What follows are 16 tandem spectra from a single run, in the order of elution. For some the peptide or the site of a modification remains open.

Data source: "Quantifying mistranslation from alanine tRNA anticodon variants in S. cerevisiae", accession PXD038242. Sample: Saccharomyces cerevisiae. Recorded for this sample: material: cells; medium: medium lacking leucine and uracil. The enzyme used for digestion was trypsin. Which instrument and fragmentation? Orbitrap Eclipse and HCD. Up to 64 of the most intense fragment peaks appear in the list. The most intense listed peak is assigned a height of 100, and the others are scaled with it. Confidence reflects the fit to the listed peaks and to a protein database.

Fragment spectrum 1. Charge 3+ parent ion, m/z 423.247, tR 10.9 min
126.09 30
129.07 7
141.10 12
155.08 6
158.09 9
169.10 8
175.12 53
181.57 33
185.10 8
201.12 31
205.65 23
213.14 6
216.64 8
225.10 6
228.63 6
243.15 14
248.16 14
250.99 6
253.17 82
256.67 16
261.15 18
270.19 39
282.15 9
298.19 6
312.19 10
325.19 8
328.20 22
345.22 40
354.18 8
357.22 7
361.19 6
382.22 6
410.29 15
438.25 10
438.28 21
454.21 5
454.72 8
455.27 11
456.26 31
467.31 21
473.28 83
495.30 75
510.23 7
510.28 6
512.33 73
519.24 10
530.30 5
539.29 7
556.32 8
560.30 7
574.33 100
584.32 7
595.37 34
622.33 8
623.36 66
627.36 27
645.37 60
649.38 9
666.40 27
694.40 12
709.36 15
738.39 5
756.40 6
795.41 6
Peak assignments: 574.33 y4+, 473.28 y3+, 253.17 b2-NH3+, 495.30 b5+, 623.36 b6+, 645.37 y5+, 175.12 y1+, 345.22 y2+, 270.19 b2+, 595.37 a6+, 456.26 y3-NH3+, 126.09 imm K(ac)-NH3, 666.40 a7+, 627.36 y5-H2O+, 328.20 y2-NH3+, 438.28 b4+, 467.31 a5+, 410.29 a4+, 248.16 b5++, 141.10 internal PA-CO, 694.40 b7+, 455.27 y3-H2O+, 312.19 b6++, 158.09 y1-NH3+, 354.18 internal PAGQ, 169.10 internal PA, 556.32 y4-H2O+, 129.07 internal AG, 228.63 y3-NH3++, 756.40 y6-NH3+, 382.22 internal RPAG
Leading candidate: IRPAGQATQK[Acetyl]R
Certainty: 99%
Alternatives: -
Elemental formula: C53H94N20O16 | Monoisotopic mass: 1266.7157 Da | Explained intensity: 70% | Bonds covered: 8 of 10 | Measured neutral mass: 1266.719 Da

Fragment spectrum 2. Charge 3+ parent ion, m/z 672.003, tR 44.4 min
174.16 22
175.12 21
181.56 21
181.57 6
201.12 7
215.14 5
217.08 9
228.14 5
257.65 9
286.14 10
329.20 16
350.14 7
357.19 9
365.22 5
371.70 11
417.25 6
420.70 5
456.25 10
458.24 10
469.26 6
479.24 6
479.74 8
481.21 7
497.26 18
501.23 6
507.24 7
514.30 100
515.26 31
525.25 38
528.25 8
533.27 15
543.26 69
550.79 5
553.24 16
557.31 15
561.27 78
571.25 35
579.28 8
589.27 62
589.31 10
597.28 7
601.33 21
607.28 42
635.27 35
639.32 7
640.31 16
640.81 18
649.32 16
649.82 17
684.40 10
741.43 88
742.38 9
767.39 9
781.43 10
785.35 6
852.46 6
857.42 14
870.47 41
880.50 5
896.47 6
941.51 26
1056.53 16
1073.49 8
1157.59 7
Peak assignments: 514.30 y4+, 741.43 y6+, 870.47 y7+, 941.51 y8+, 175.12 y1+, 1056.53 y9+, 329.20 a2+, 857.42 b6+, 371.70 b5++, 684.40 y5+, 458.24 b3+, 742.38 b5+, 257.65 y4++, 357.19 b2+, 1073.49 b8+, 479.74 b7++, 528.25 b8-H2O++, 1157.59 y10+, 501.23 internal TNK[Acetyl]D, 852.46 y7-H2O+, 417.25 y3+, 420.70 b6-NH3++
Leading candidate: K[Acetyl]WTNK[Acetyl]DTDAEGK[Acetyl]PLER
Certainty: 90%
Alternatives: -
Elemental formula: C87H136N24O31 | Monoisotopic mass: 2012.9803 Da | Explained intensity: 37% | Bonds covered: 12 of 15 | Source protein: Elongation factor 2 (EFT1, P32324) | Measured neutral mass: 2012.987 Da

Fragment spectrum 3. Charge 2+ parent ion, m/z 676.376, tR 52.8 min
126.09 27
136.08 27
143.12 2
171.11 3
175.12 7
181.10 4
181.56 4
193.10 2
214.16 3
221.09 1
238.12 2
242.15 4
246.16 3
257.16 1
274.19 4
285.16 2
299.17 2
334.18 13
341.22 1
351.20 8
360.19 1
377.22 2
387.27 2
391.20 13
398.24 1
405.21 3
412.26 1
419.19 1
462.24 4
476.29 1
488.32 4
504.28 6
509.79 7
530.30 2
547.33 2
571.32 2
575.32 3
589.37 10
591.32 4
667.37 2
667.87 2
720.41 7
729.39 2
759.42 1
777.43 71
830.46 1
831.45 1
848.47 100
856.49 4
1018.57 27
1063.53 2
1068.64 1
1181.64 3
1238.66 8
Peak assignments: 848.47 y8+, 777.43 y7+, 1018.57 y9+, 136.08 imm Y, 126.09 imm K(ac)-NH3, 334.18 b3+, 391.20 internal GYK[Acetyl], 589.37 y5+, 1238.66 y11+, 720.41 y6+, 175.12 y1+, 509.79 y9++, 504.28 b4+, 488.32 y4+, 462.24 internal GYK[Acetyl]A, 242.15 internal K[Acetyl]A, 591.32 y10++, 274.19 y2+, 405.21 internal YK[Acetyl]A, 1181.64 y10+, 171.11 b2+, 214.16 internal K[Acetyl]A-CO, 575.32 b5+, 143.12 a2+, 193.10 internal GY-CO, 547.33 a5+, 387.27 y3+, 667.87 precursor-H2O++ isotope, 667.37 precursor-H2O++, 299.17 internal K[Acetyl]AG, 830.46 y8-H2O+, 476.29 a4+, 221.09 internal GY, 257.16 y2-NH3+, 831.45 y8-NH3+, 759.42 y7-H2O+
Leading candidate: LGYK[Acetyl]AGMTTIVR
Certainty: 99%
Alternatives: -
Elemental formula: C60H102N16O17S | Monoisotopic mass: 1350.7330 Da | Explained intensity: 90% | Bonds covered: 11 of 11 | Source protein: Large ribosomal subunit protein uL3 (RPL3, P14126) | Measured neutral mass: 1350.737 Da

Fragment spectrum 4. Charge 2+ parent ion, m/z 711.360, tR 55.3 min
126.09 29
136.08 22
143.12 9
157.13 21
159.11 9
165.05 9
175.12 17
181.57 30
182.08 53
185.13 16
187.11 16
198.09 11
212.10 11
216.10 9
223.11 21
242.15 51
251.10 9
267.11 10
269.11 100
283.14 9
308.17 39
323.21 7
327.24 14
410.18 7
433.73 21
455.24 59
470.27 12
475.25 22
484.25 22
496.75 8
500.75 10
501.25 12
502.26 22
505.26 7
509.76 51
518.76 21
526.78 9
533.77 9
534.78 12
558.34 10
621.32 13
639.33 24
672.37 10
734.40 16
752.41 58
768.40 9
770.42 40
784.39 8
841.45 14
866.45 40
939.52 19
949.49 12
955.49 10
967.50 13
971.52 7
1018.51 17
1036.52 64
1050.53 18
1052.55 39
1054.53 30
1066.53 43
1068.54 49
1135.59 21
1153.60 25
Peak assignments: 269.11 y2+, 1036.52 b9-H2O+, 455.24 b3+, 752.41 b6+, 182.08 y1+, 866.45 b7+, 308.17 b2+, 1054.53 b9+, 126.09 imm K(ac)-NH3, 1153.60 b10+, 639.33 b5+, 136.08 imm Y, 475.25 b8-H2O++, 484.25 b8++, 518.76 b9-H2O++, 1135.59 b10-H2O+, 433.73 b7++, 187.11 internal SV, 734.40 b6-H2O+, 621.32 b5-H2O+, 967.50 b8+, 949.49 b8-H2O+, 198.09 internal NT-H2O, 143.12 a1+, 159.11 internal SV-CO, 251.10 y2-H2O+, 216.10 internal NT
Leading candidate: K[Acetyl]HFPSINTSVSY
Certainty: 98%
Alternatives: -
Elemental formula: C65H96N16O20 | Monoisotopic mass: 1420.6987 Da | Explained intensity: 53% | Bonds covered: 9 of 11 | Source protein: V-type proton ATPase catalytic subunit A (VMA1, P17255) | Measured neutral mass: 1420.705 Da

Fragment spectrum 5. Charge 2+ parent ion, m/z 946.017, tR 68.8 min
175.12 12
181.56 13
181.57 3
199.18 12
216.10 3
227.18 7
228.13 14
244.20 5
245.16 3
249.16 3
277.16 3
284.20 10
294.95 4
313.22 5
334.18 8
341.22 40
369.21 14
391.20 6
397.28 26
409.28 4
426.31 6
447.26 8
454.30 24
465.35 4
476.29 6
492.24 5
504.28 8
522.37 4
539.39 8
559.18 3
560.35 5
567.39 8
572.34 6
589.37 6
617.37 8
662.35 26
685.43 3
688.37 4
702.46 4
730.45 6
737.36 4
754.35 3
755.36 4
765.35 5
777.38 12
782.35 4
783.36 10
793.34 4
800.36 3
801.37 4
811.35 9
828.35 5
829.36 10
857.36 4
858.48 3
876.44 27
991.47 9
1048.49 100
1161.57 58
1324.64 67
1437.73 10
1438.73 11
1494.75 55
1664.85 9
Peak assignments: 1048.49 y9+, 1324.64 y11+, 1161.57 y10+, 1494.75 y13+, 341.22 internal LK[Acetyl]G, 876.44 y7+, 397.28 b3+, 662.35 y5+, 454.30 b4+, 228.13 internal K[Acetyl]G, 199.18 a2+, 777.38 y6+, 175.12 y1+, 1438.73 y12+ isotope, 1437.73 y12+, 284.20 internal LK[Acetyl], 991.47 y8+, 1664.85 y14+, 539.39 a5+, 334.18 internal GLY, 447.26 internal GLYI, 504.28 internal K[Acetyl]GLY, 567.39 b5+, 227.18 b2+, 730.45 b6+, 426.31 a4+, 391.20 y3+, 492.24 y4+, 702.46 a6+, 277.16 internal LY, 249.16 internal LY-CO
Leading candidate: LLK[Acetyl]GLYIGDVDK[Acetyl]TSER
Certainty: 90%
Alternatives: -
Elemental formula: C84H139N21O28 | Monoisotopic mass: 1890.0098 Da | Explained intensity: 78% | Bonds covered: 13 of 15 | Source protein: Cytochrome b5 (CYB5, P40312) | Measured neutral mass: 1890.019 Da

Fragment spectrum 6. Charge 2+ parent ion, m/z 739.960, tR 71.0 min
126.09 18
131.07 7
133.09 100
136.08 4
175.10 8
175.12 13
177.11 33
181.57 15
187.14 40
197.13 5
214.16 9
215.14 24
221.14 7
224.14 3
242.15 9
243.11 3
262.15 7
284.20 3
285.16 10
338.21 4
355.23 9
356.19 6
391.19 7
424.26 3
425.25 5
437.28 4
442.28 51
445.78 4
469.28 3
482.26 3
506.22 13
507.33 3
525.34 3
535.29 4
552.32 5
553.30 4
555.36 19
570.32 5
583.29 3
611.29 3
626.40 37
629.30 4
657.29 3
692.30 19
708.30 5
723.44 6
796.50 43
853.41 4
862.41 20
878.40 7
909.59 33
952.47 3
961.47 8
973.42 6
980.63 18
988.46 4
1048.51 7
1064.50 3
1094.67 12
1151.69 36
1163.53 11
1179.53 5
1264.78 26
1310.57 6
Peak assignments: 442.28 y3+, 796.50 y6+, 187.14 a2+, 626.40 y5+, 1151.69 y10+, 909.59 y7+, 1264.78 y11+, 215.14 b2+, 555.36 y4+, 980.63 y8+, 126.09 imm K(ac)-NH3, 175.12 y1+, 1094.67 y9+, 285.16 internal LGN, 214.16 internal K[Acetyl]A-CO, 355.23 internal ALK[Acetyl], 242.15 internal K[Acetyl]A, 356.19 internal LGNA, 197.13 b2-H2O+, 425.25 y3-NH3+, 570.32 b6+, 552.32 b6-H2O+, 553.30 b6-NH3+, 469.28 internal NALK[Acetyl], 482.26 b5-NH3+, 243.11 internal GNA, 284.20 internal LK[Acetyl]
Leading candidate: TILGNALK[Acetyl]ALPK[Acetyl]R
Certainty: 90%
Alternatives: -
Elemental formula: C67H119N19O18 | Monoisotopic mass: 1477.8980 Da | Explained intensity: 56% | Bonds covered: 10 of 12 | Source protein: rRNA biogenesis protein RRP5 (RRP5, Q05022) | Measured neutral mass: 1477.905 Da

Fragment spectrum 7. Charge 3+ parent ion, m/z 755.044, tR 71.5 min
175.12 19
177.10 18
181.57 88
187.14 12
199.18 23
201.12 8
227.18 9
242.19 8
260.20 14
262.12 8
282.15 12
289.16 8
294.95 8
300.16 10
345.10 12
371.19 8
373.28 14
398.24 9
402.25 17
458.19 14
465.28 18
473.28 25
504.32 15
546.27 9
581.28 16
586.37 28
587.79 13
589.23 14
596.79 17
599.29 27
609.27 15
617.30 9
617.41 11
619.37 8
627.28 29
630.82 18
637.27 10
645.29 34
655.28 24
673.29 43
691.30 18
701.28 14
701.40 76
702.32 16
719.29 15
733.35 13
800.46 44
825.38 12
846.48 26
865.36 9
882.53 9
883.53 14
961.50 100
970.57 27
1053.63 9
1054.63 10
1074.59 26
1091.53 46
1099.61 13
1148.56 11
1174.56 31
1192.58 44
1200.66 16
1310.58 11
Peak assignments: 701.40 y6+, 800.46 y7+, 586.37 y5+, 970.57 y8+, 473.28 y4+, 175.12 y1+, 177.10 a2+, 402.25 y3+, 1200.66 y10+, 1099.61 y9+, 300.16 internal DLA, 262.12 b3+, 289.16 y2+
Leading candidate: GFGYGTM[Oxidation]YK[Acetyl]TEK[Acetyl]VDLALNR
Certainty: 90%
Alternatives: -
Elemental formula: C101H155N25O32S | Monoisotopic mass: 2262.0991 Da | Explained intensity: 24% | Bonds covered: 11 of 18 | Source protein: DNA-directed RNA polymerase I subunit RPA135 (RPA135, P22138) | Measured neutral mass: 2262.110 Da

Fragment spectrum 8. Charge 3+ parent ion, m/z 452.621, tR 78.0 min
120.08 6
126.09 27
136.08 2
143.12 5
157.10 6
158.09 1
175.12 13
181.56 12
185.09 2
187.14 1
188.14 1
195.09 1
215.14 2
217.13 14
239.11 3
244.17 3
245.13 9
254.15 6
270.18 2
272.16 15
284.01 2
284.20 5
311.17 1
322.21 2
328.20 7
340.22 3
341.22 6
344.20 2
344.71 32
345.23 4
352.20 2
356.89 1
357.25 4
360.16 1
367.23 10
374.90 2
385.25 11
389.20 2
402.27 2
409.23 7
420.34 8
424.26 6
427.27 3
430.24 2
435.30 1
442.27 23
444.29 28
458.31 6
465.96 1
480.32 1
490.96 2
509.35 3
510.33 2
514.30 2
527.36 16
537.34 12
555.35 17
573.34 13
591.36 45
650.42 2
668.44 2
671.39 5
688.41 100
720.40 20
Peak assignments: 688.41 y5+, 591.36 y4+, 344.71 y5++, 444.29 y3+, 126.09 imm K(ac)-NH3, 442.27 b4+, 555.35 b5+, 527.36 a5+, 272.16 b2+, 217.13 internal PF-CO, 175.12 y1+, 537.34 b5-H2O+, 385.25 b3+, 367.23 b3-H2O+, 245.13 internal PF, 328.20 y2-NH3+, 424.26 b4-H2O+, 120.08 imm F, 254.15 b2-H2O+, 671.39 y5-NH3+, 284.20 internal LGI, 143.12 a1+, 357.25 a3+, 345.23 y2+, 244.17 a2+, 427.27 y3-NH3+, 344.20 internal PFV, 270.18 internal VK[Acetyl], 668.44 b6+, 650.42 b6-H2O+, 514.30 internal PFVK[Acetyl], 215.14 internal TL, 158.09 y1-NH3+, 187.14 internal TL-CO
Leading candidate: K[Acetyl]TLGIIPFVK[Acetyl]R
Certainty: 90%
Alternatives: -
Elemental formula: C65H110N16O15 | Monoisotopic mass: 1354.8337 Da | Explained intensity: 79% | Bonds covered: 9 of 10 | Source protein: Carbamoyl phosphate synthase arginine-specific large chain (CPA2, P03965) | Measured neutral mass: 1354.841 Da

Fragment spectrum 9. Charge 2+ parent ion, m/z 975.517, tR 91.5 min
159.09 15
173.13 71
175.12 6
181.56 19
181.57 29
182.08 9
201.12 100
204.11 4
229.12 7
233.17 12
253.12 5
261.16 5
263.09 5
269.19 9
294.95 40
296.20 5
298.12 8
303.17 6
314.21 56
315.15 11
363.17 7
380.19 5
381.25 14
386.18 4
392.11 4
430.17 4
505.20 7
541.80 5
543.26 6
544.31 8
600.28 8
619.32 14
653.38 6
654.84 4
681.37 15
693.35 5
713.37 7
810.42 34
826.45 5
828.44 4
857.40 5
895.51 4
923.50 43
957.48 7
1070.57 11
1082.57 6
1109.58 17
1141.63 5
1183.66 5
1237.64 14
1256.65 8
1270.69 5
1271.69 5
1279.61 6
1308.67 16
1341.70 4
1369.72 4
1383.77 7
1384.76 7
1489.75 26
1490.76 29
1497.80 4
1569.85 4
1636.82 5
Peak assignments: 201.12 b2+, 173.13 a2+, 314.21 b3+, 810.42 internal PIK[Acetyl]YHE, 1490.76 y11+ isotope, 1489.75 y11+, 681.37 internal PIK[Acetyl]YH, 159.09 imm W, 381.25 internal PIK[Acetyl], 182.08 y1+, 544.31 internal PIK[Acetyl]Y, 600.28 internal K[Acetyl]YHE, 363.17 y3-H2O+, 1383.77 b11+, 543.26 internal YHEI, 1279.61 y9+, 1271.69 b10+ isotope, 1270.69 b10+, 253.12 y2+, 296.20 b3-H2O+, 380.19 internal HEI, 1636.82 y12+, 386.18 internal WQA, 430.17 internal YHE, 1569.85 b12+
Leading candidate: TVLFPIK[Acetyl]YHEIWQAY
Certainty: 99%
Alternatives: -
Elemental formula: C97H136N20O23 | Monoisotopic mass: 1949.0087 Da | Explained intensity: 54% | Bonds covered: 9 of 14 | Source protein: Ribonucleoside-diphosphate reductase small chain 1 (RNR2, P09938) | Measured neutral mass: 1949.019 Da

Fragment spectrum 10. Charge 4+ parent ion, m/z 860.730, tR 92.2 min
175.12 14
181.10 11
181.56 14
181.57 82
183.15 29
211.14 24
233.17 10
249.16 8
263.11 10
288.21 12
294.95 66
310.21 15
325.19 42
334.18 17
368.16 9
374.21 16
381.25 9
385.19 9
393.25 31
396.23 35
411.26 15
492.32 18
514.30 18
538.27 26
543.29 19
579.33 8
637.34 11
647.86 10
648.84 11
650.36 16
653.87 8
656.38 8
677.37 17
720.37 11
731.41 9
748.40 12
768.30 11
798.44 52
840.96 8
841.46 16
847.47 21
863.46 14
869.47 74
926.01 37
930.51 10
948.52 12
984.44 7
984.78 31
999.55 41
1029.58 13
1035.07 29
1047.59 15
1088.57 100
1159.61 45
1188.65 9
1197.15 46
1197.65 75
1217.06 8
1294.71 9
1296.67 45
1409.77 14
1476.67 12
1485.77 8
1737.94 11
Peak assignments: 1088.57 y9+, 1197.65 y21++ isotope, 869.47 y15++, 798.44 y21+++, 1197.15 y21++, 1159.61 y10+, 1296.67 y11+, 325.19 internal PGK[Acetyl], 999.55 y17++, 926.01 y16++, 396.23 internal PGK[Acetyl]A, 183.15 internal PI-CO, 1035.07 y18++, 538.27 b4+, 211.14 internal PI, 847.47 b7+, 543.29 internal PGK[Acetyl]AF, 514.30 y4+, 334.18 internal YK[Acetyl], 677.37 y5+, 1047.59 b9+, 411.26 internal PIVT, 310.21 internal PIV, 863.46 y7+, 175.12 y1+, 1029.58 b9-H2O+, 748.40 b6+, 948.52 b8+, 288.21 y2+, 1737.94 y15+, 648.84 y11++, 930.51 b8-H2O+, 381.25 internal K[Acetyl]PI, 1188.65 y21-NH3++, 368.16 b3+, 656.38 internal PGK[Acetyl]AFI, 840.96 y14++
Leading candidate: GFYK[Acetyl]PIVTVPGK[Acetyl]AFIGTK[Acetyl]IHAPQSVYPELR
Certainty: 90%
Alternatives: -
Elemental formula: C164H251N39O42 | Monoisotopic mass: 3438.8704 Da | Explained intensity: 68% | Bonds covered: 19 of 29 | Source protein: Leucine--tRNA ligase, cytoplasmic (CDC60, P26637) | Measured neutral mass: 3438.891 Da

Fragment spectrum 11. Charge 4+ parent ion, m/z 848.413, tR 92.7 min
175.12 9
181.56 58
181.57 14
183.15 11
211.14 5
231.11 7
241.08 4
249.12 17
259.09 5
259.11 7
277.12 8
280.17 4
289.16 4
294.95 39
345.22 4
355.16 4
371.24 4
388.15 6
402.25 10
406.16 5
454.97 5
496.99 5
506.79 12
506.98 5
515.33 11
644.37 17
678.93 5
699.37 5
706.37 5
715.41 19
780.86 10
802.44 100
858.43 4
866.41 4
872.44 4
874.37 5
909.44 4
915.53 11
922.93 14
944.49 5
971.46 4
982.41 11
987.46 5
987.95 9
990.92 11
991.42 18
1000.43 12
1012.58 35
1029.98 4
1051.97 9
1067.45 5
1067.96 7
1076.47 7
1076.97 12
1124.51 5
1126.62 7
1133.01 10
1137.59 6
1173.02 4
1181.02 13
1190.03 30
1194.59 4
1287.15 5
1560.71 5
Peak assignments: 802.44 y7+, 1012.58 y9+, 1190.03 b21++, 715.41 y6+, 644.37 y5+, 249.12 a2+, 1181.02 b21-H2O++, 506.79 y9++, 1076.97 b19++ isotope, 515.33 y4+, 915.53 y8+, 183.15 internal LP-CO, 402.25 y3+, 1133.01 b20++, 175.12 y1+, 277.12 b2+, 259.11 b2-H2O+, 1076.47 b19++, 1067.96 b19-NH3++, 1126.62 y10+, 388.15 b3-H2O+, 259.09 internal EE, 211.14 internal LP, 406.16 b3+, 1067.45 b19-H2O++, 289.16 y2+, 241.08 internal EE-H2O, 355.16 internal PEQ
Leading candidate: EFEEGGGLPEQPLNPDFS[Phospho]KLNPLSAEIINR
Certainty: 55%
Alternatives: -
Measured neutral mass: 3389.623 Da

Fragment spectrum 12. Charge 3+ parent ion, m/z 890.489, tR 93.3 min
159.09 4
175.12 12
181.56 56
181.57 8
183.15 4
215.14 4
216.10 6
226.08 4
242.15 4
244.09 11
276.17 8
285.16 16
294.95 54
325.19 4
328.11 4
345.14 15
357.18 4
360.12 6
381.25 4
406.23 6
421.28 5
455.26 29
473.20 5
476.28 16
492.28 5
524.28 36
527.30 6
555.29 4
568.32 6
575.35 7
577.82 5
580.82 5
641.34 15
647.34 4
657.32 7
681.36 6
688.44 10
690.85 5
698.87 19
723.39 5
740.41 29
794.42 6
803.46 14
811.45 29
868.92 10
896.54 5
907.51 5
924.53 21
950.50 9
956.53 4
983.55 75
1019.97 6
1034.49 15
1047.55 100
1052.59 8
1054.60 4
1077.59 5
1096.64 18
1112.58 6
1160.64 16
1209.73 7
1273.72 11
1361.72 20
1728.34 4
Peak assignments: 1047.55 y9+, 983.55 y9-CH4SO+, 524.28 y9++, 455.26 b3+, 811.45 b6+, 740.41 b5+, 924.53 b7+, 698.87 b11++, 1096.64 y10-CH4SO+, 1160.64 y10+, 285.16 b2+, 476.28 y4+, 345.14 internal TNE, 641.34 b4+, 803.46 y7+, 175.12 y1+, 244.09 internal NE, 1273.72 y11+, 688.44 y6+, 950.50 y8+, 1052.59 b8+, 276.17 y2+, 575.35 y5+, 1209.73 y11-CH4SO+, 794.42 b6-NH3+, 527.30 internal K[Acetyl]K[Acetyl]W, 216.10 internal TN, 406.23 b6++, 360.12 internal PM[Oxidation]D, 568.32 b9-H2O++, 492.28 y9-CH4SO++, 473.20 internal QTNE, 580.82 y10++, 723.39 b5-NH3+, 896.54 a7+, 907.51 b7-NH3+, 159.09 imm W, 357.18 internal NEL, 242.15 internal LQ, 226.08 internal NE-H2O, 215.14 internal IT
Leading candidate: NK[Acetyl]K[Acetyl]WVALQTNELLPM[Oxidation]DLVSITR
Certainty: 85%
Alternatives: -
Elemental formula: C119H197N31O36S | Monoisotopic mass: 2668.4258 Da | Explained intensity: 72% | Bonds covered: 17 of 21 | Source protein: Endoplasmic reticulum transmembrane helix translocase (SPF1, P39986) | Measured neutral mass: 2668.445 Da

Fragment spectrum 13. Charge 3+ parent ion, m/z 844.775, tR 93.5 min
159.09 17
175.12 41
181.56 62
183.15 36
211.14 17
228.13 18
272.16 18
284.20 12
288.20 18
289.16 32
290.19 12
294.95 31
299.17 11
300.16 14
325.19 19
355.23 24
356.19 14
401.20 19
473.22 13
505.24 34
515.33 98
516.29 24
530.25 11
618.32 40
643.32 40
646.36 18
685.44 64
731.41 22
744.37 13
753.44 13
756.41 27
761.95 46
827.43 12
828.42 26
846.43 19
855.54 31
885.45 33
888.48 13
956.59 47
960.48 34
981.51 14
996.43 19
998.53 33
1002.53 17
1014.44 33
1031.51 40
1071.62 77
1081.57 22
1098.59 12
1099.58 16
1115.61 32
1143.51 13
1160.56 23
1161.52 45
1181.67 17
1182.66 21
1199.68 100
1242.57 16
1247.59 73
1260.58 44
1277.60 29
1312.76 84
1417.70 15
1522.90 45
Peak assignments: 1247.59 y11+, 175.12 y1+, 618.32 y5+, 1031.51 y9+, 505.24 y4+, 960.48 y8+, 289.16 y2+, 1115.61 b9+, 828.42 y7-H2O+, 355.23 b3+, 1160.56 y10+, 731.41 y6+, 846.43 y7+, 646.36 b5+, 1002.53 b8+, 1099.58 b9-NH3+ isotope, 1417.70 y12+, 888.48 b7+, 1098.59 b9-NH3+
Leading candidate: LAK[Acetyl]QYLENLK[Acetyl]SEANDILTDNR
Certainty: 85%
Alternatives: -
Elemental formula: C109H178N30O39 | Monoisotopic mass: 2531.2867 Da | Explained intensity: 27% | Bonds covered: 15 of 20 | Source protein: Ribosomal RNA-processing protein 9 (RRP9, Q06506) | Measured neutral mass: 2531.303 Da

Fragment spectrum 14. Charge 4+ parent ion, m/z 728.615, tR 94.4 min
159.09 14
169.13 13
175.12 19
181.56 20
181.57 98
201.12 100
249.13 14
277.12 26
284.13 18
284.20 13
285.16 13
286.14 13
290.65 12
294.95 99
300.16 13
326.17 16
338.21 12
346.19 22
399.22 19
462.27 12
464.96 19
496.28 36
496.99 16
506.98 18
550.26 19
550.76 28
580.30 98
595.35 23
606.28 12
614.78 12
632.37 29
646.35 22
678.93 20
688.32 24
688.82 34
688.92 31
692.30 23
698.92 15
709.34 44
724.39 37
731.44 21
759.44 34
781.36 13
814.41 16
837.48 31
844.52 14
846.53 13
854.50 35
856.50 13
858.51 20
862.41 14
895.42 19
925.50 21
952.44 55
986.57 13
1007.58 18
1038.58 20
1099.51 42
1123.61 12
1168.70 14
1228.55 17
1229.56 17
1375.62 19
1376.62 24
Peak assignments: 201.12 a2+, 580.30 y5+, 952.44 y8+, 709.34 y6+, 1099.51 y9+, 724.39 b6+, 496.28 internal PVEK[Acetyl], 688.82 y11++ isotope, 688.32 y11++, 1376.62 y11+ isotope, 595.35 internal PVEK[Acetyl]V, 346.19 y3+, 1375.62 y11+, 895.42 y7+, 175.12 y1+, 550.26 y9++, 399.22 internal VEK[Acetyl], 1229.56 y10+ isotope, 1228.55 y10+, 326.17 b3+, 159.09 imm W, 781.36 y13++, 614.78 y10++, 290.65 y5++
Leading candidate: DIPVEK[Acetyl]VELK[Acetyl]DSVFEFGWEPHGNR
Certainty: 90%
Alternatives: -
Elemental formula: C133H195N33O41 | Monoisotopic mass: 2910.4188 Da | Explained intensity: 45% | Bonds covered: 12 of 23 | Source protein: Eukaryotic translation initiation factor 3 subunit B (PRT1, P06103) | Measured neutral mass: 2910.431 Da

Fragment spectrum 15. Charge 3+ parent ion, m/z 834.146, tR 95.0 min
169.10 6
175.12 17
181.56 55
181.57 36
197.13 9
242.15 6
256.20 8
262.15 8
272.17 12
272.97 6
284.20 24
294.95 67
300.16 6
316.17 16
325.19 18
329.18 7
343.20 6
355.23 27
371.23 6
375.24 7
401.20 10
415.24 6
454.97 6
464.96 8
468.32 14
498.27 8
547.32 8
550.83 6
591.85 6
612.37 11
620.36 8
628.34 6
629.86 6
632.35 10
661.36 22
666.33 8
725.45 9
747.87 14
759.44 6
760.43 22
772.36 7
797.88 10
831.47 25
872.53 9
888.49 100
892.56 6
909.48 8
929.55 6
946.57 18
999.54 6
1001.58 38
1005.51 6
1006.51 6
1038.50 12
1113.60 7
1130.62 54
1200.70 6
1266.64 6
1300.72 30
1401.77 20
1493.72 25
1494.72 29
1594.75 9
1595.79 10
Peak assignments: 888.49 y9+, 1130.62 y11+, 1001.58 y10+, 1300.72 y13+, 355.23 b3+, 831.47 y8+, 284.20 b2+, 661.36 y6+, 760.43 y7+, 1401.77 y14+, 175.12 y1+, 468.32 b4+, 612.37 b6+, 401.20 internal TGIE, 725.45 b7+, 872.53 b8+, 256.20 a2+, 620.36 b12-H2O++, 547.32 y5+, 262.15 y2+, 329.18 internal GK[Acetyl]T, 1113.60 y11-NH3+, 375.24 y3+, 591.85 b11-H2O++, 929.55 b9+, 371.23 internal ISGL, 300.16 internal GIE, 1200.70 b11+, 242.15 internal K[Acetyl]A
Leading candidate: LK[Acetyl]AISGLFGK[Acetyl]TGIEIGAVNTALSR
Certainty: 90%
Alternatives: -
Elemental formula: C112H190N30O34 | Monoisotopic mass: 2499.4061 Da | Explained intensity: 52% | Bonds covered: 19 of 23 | Source protein: Essential for maintenance of the cell wall protein 1 (EMW1, P42842) | Measured neutral mass: 2499.416 Da

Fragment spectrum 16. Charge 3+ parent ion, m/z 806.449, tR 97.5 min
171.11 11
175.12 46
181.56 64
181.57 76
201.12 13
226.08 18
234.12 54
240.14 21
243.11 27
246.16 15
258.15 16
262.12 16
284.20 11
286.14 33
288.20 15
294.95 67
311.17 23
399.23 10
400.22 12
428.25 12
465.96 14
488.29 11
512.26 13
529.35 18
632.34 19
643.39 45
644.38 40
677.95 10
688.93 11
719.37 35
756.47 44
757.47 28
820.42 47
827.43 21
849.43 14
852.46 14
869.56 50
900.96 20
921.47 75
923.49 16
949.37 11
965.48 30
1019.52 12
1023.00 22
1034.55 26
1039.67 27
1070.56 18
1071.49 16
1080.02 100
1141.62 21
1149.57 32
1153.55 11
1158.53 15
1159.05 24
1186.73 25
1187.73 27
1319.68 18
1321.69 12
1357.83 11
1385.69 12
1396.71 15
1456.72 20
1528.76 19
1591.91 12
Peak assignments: 869.56 y8+, 175.12 y1+, 643.39 y6+, 756.47 y7+, 1187.73 y10+ isotope, 1039.67 y9+, 1186.73 y10+, 311.17 b4-H2O+, 827.43 b9+, 240.14 b3-H2O+, 529.35 y5+, 258.15 b3+, 288.20 y2+, 428.25 b5+, 171.11 b2+, 488.29 internal K[Acetyl]FK[Acetyl]
Leading candidate: GLSAVAQAESM[Oxidation]K[Acetyl]FK[Acetyl]LLNGLAIR
Certainty: 90%
Alternatives: -
Elemental formula: C107H181N29O32S | Monoisotopic mass: 2416.3148 Da | Explained intensity: 25% | Bonds covered: 12 of 21 | Source protein: Small ribosomal subunit protein uS3 (RPS3, P05750) | Measured neutral mass: 2416.325 Da